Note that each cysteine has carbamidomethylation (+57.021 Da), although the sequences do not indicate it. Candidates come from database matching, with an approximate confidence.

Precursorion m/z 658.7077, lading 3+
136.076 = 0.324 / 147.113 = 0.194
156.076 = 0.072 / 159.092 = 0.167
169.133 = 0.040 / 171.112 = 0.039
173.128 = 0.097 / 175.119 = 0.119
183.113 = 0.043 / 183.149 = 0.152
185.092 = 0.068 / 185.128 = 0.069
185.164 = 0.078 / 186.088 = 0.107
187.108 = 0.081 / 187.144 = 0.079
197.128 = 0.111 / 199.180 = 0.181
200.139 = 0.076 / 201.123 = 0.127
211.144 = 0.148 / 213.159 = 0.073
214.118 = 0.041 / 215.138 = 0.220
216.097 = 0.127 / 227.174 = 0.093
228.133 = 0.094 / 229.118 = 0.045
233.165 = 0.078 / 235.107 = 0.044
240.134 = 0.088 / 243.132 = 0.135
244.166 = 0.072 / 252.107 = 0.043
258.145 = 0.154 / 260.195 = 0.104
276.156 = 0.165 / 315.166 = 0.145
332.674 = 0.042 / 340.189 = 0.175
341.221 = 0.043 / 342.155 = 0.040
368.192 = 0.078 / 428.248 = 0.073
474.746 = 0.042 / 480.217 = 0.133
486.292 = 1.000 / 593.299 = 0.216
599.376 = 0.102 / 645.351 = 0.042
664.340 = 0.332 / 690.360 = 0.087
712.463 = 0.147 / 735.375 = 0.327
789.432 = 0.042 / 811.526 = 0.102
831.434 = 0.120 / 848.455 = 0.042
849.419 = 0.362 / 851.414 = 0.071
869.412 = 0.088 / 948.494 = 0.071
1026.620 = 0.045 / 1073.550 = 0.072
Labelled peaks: y1 at 147.113, y2 at 276.156, y4 at 486.292, y5 at 599.376, y6 at 712.463, y7 at 811.526, y9 at 1026.620, b2 at 252.107, b4 at 480.217, b5 at 593.299, b6 at 664.340, b6++ at 332.674, b7 at 735.375, b7++ at 368.192, b8 at 849.419, b9 at 948.494, b9++ at 474.746, y2-H2O at 258.145, internal IP-CO at 183.149, internal LA at 185.128, internal VL-CO at 185.164, internal AN at 186.088, internal VS at 187.108, internal LL-CO at 199.180, internal QV-CO at 200.139, internal DL-CO at 201.123, internal IP at 211.144, internal VL at 213.159, internal NV at 214.118, internal LE-CO at 215.138, internal SQ at 216.097, internal LL at 227.174, internal QV at 228.133, internal DL at 229.118, internal LE at 243.132, internal VSQ at 315.166, internal PLE at 340.189, internal SQVL at 428.248
Putative peptide: HNDLLAANVSQVLIPLEK
Match confidence: confident
Close rivals: none close
Formula: C88H148N24O27 | Theoretical neutral mass: 1973.0946 Da | Explained intensity: 73% | Bond coverage: 13 of 17 | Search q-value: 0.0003 | Precursor neutral mass: 1973.101 Da

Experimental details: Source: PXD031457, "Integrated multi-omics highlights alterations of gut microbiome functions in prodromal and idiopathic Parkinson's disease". The sample was digested using trypsin. Source instrument: Q Exactive HF.